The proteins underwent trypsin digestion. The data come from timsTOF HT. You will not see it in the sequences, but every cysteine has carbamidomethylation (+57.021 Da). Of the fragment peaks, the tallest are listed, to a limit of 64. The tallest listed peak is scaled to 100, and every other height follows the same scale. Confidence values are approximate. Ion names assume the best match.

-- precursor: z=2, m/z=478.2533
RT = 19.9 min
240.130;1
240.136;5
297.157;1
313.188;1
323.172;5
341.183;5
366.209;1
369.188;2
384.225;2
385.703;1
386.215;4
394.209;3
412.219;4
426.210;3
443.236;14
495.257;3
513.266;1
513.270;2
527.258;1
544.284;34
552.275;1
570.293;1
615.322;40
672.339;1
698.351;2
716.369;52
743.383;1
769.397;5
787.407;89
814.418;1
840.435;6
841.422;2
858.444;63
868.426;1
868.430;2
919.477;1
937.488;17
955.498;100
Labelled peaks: [(386.215, "y3 +PNR"), (443.236, "y4 +G"), (544.284, "y5 +T"), (615.322, "y6 +A"), (716.369, "y7 +T"), (787.407, "y8 +A"), (394.209, "y8++"), (858.444, "y9 +A"), (240.136, "b3 +PAA"), (341.183, "b4 +T"), (412.219, "b5 +A"), (513.266, "b6 +T"), (570.293, "b7 +G"), (369.188, "y3-NH3"), (426.210, "y4-NH3"), (527.258, "y5-NH3"), (769.397, "y8-H2O"), (840.435, "y9-H2O"), (841.422, "y9-NH3"), (323.172, "b4-H2O"), (495.257, "b6-H2O"), (552.275, "b7-H2O"), (313.188, "a4"), (384.225, "a5"), (955.498, "precursor")]
Ranked matches:
1. PAATATGPNR, probability 0.99
Molecular formula: C39H66N14O14 | Calculated mass: 954.4883 Da | Precursor error: +3.9 ppm | Intensity explained: 93% | Bonds covered: 7 of 9 | Peptide ends: one end was not made by the enzyme